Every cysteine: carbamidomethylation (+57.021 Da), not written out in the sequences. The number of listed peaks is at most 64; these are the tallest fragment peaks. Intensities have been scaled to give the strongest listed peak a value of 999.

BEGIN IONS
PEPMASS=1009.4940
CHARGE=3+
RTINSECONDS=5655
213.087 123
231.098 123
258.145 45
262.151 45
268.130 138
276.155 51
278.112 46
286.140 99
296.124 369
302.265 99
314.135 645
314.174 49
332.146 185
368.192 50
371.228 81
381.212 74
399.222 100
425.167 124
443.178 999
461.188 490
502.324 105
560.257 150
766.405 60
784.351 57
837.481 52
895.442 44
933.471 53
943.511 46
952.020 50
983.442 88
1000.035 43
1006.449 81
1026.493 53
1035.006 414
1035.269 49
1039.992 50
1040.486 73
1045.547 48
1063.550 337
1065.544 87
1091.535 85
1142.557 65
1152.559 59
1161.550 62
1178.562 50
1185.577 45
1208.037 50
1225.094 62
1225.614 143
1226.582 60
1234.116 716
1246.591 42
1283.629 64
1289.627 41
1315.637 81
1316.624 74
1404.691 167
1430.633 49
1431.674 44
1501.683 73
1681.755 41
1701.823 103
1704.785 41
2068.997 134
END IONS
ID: [Acetyl]-STTEVPSTLPGNVSLADHDPAMFDLIEK (prob. 99%)
Elemental formula: C132H208N32O47S; Protein match: Serine hydroxymethyltransferase (SHMT2, D8LFD6); Residues: 2-29
Assignments:
m/z 213.087: b2-H2O
m/z 231.098: b2
m/z 258.145: y2-H2O
m/z 268.130: int PST-H2O
m/z 276.155: y2
m/z 286.140: int PST
m/z 314.135: b3-H2O
m/z 332.146: b3
m/z 368.192: int PGNV
m/z 371.228: y3-H2O
m/z 399.222: int PSTL
m/z 443.178: b4-H2O
m/z 461.188: b4
m/z 502.324: y4
m/z 560.257: b5
m/z 1026.493: y19-NH3^2
m/z 1035.006: y19^2
m/z 1045.547: y9-H2O
m/z 1063.550: y9
m/z 1091.535: y20^2
m/z 1161.550: y10-NH3
m/z 1178.562: y10
m/z 1185.577: y22^2
m/z 1225.094: y23-H2O^2
m/z 1225.614: y23-NH3^2
m/z 1226.582: b12
m/z 1234.116: y23^2
m/z 1283.629: y24^2
m/z 1315.637: y11
m/z 1431.674: b27-H2O^2
m/z 1501.683: y13
m/z 1701.823: y15
m/z 2068.997: y19

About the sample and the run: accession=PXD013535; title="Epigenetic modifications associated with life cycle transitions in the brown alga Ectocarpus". The biological material was derived from Ectocarpus siliculosus. The study surveys histone post-translational modifications in the brown alga Ectocarpus by mass spectrometry of gel-purified histones. It combines this census with ChIP-seq and RNA-seq of sporophyte and gametophyte generations to relate histone marks to generation-biased gene expression. The deposited runs are identification runs. Sample details: strain: Ec32; material: histones from isolated nuclei; extract: acid-extracted histones, SDS-PAGE gel band, protease digest. Peptides were produced with trypsin as the protease. The spectra come from Q Exactive HF-X, and fragmentation was by HCD.